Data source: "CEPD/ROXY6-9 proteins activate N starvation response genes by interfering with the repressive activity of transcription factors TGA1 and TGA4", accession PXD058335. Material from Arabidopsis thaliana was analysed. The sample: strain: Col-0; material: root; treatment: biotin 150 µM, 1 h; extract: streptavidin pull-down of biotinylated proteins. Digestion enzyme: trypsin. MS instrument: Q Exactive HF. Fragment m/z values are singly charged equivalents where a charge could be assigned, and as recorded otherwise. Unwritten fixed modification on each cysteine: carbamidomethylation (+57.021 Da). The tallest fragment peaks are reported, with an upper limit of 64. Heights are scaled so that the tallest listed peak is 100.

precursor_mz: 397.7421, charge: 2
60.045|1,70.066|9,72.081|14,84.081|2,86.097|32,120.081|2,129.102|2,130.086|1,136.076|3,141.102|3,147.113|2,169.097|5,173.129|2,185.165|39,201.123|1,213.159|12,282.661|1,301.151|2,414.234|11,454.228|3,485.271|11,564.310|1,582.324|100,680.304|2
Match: VLPALN[-17.0265]GK
How sure: more likely than not
Fragment matches:
60.045|1 [?],70.066|9 [immonium P],72.081|14 [immonium V],84.081|2 [immonium K-NH3],86.097|32 [immonium L/I],120.081|2 [?],129.102|2 [y_1-H2O],130.086|1 [y_1-NH3],136.076|3 [?],141.102|3 [internal PA-CO],147.113|2 [y_1],169.097|5 [internal PA],173.129|2 [?],185.165|39 [a_2],201.123|1 [?],213.159|12 [b_2],282.661|1 [?],301.151|2 [y_3],414.234|11 [y_4],454.228|3 [?],485.271|11 [y_5],564.310|1 [?],582.324|100 [y_6],680.304|2 [?]